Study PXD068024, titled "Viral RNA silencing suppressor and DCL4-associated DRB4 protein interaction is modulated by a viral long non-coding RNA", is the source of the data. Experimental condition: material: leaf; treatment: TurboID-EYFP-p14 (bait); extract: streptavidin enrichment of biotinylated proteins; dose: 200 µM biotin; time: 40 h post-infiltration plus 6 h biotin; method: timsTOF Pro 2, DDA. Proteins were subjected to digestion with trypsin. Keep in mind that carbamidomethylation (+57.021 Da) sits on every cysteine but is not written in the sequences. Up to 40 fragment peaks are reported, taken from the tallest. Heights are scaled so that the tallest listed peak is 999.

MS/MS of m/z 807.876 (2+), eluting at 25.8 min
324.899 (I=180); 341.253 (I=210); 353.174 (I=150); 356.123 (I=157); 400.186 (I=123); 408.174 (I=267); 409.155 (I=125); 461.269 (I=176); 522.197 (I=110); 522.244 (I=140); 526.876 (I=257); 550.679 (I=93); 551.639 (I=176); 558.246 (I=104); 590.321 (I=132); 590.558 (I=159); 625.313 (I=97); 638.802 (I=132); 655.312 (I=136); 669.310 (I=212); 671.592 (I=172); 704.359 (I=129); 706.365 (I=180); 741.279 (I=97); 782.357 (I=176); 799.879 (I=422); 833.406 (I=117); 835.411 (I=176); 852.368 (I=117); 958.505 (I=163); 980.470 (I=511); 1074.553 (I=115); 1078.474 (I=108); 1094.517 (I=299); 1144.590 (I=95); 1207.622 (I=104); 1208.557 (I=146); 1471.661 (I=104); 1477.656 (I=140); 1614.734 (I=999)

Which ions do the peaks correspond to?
[(461.269, "y4"), (590.321, "y5"), (704.359, "y6"), (833.406, "y7"), (980.470, "y8"), (1094.517, "y9"), (782.357, "b6")]

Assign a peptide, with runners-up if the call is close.
  MFEINFENEKGEK 99%

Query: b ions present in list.
b6.

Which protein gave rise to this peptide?
proline--tRNA ligase (LOC104226125, A0A1U7WCD8, Nicotiana sylvestris), residues 271 to 283 (not unique: other genes encoding it, 7).

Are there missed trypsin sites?
1 missed: after K10.

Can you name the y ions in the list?
y4, y5, y6, y7, y8 and y9.